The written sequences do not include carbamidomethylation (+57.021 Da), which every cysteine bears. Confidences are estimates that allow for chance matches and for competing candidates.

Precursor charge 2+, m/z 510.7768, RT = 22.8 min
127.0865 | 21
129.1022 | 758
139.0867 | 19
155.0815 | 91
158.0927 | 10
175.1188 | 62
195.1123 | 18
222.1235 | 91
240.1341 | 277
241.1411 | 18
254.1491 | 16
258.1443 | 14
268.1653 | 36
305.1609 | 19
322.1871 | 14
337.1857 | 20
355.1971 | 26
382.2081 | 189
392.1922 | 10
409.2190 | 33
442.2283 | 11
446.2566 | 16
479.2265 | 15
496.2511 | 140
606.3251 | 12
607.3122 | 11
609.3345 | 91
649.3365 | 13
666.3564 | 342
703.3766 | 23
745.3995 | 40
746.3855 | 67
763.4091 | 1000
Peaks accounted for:
  763.4091 y7
  666.3564 y6
  240.1341 b2-H2O
  382.2081 y7²⁺
  496.2511 y4
  609.3345 y5
  155.0815 int. PG
  746.3855 y7-NH3
  175.1188 y1
  745.3995 y7-H2O
  268.1653 int. PGL
  409.2190 y3
  355.1971 b3
  127.0865 int. PG-CO
  337.1857 b3-H2O
  305.1609 y2-NH3
  254.1491 b5-H2O²⁺
  446.2566 y8²⁺
  479.2265 y4-NH3
  258.1443 b2
  322.1871 y2
  442.2283 int. PGLSS
  158.0927 y1-NH3
  392.1922 y3-NH3
Candidate: EKPGLSSFR
Match confidence: 0.99
Modified residues: none | Formula: C45H73N13O14 | Monoisotopic mass: 1019.5400 Da | Precursor mass error: -0.9 ppm | Matched intensity: 73% | Bonds covered: 8 of 8 | Neutral mass: 1019.539 Da | Order taken from the database: none

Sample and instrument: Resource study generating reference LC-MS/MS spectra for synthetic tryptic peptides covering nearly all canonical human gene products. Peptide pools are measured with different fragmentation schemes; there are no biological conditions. The sample: run type: standard. The data were collected using HCD fragmentation. The sample consists of synthetic peptides.